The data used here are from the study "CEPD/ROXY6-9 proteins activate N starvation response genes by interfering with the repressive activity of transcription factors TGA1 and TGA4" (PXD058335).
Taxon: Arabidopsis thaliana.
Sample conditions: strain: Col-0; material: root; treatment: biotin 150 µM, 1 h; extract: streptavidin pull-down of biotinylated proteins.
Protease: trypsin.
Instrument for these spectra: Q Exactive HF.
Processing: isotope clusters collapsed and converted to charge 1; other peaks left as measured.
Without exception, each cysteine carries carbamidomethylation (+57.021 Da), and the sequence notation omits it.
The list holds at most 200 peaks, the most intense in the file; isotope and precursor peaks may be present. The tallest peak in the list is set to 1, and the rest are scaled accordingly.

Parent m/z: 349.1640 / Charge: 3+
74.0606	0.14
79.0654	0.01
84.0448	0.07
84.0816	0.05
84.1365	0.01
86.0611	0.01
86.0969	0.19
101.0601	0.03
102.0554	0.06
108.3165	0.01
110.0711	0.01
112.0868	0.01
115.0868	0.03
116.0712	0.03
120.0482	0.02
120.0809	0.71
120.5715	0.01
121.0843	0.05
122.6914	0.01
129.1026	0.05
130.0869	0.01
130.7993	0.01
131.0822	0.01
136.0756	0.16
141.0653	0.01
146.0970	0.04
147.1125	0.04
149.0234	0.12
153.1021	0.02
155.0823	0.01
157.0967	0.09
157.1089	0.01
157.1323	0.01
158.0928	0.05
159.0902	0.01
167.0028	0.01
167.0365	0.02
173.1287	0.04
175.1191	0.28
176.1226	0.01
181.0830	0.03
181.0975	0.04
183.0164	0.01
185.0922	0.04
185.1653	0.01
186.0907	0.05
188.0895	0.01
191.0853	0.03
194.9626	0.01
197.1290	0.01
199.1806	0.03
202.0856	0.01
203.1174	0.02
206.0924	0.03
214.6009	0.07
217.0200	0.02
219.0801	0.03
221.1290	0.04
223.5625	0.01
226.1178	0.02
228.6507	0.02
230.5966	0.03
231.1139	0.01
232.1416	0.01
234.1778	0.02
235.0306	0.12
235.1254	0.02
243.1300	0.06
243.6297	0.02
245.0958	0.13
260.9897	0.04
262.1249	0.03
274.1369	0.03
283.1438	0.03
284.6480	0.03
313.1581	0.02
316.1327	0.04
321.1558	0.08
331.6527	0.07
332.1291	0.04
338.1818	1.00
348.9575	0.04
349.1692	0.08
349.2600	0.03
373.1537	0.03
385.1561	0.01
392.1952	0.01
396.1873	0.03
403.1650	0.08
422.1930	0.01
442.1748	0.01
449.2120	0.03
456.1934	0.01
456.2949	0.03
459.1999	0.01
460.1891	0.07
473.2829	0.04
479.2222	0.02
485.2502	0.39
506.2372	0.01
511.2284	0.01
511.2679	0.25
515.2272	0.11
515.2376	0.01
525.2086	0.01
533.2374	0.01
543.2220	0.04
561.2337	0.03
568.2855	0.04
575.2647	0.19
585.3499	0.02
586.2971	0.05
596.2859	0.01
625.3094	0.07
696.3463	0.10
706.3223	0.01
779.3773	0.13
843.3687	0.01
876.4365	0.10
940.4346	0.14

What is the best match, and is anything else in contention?
SPM(ox)AGTFYR
Confidence: almost certain

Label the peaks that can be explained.
74.0606 (imm T), 112.0868 (imm R-NH3), 120.0809 (imm F), 121.0843 (imm F isotope), 136.0756 (imm Y), 157.0967 (a2), 157.1089 (y1-H2O), 158.0928 (y1-NH3), 175.1191 (y1), 176.1226 (y1 isotope), 185.0922 (b2), 191.0853 (int. M(ox)A-CO), 219.0801 (int. M(ox)A), 243.1300 (y3++), 243.6297 (y3++ isotope), 245.0958 (int. PM(ox)), 284.6480 (y4-H2O++), 313.1581 (y5-H2O++), 316.1327 (int. PM(ox)A), 321.1558 (y2-NH3), 332.1291 (b3), 338.1818 (y2), 373.1537 (int. PM(ox)AG), 385.1561 (b4-H2O), 396.1873 (b5-CH4SO), 403.1650 (b4), 422.1930 (y7-H2O++), 442.1748 (b5-H2O), 460.1891 (b5), 485.2502 (y3), 533.2374 (a6), 543.2220 (b6-H2O), 561.2337 (b6), 568.2855 (y4-H2O), 586.2971 (y4), 625.3094 (y5-H2O), 696.3463 (y6-H2O), 940.4346 (y8-H2O)

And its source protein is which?
Biotin carboxyl carrier protein of acetyl-CoA carboxylase 1, chloroplastic (BCCP1, Q42533), residues 208 to 216 (shared; other genes: 4).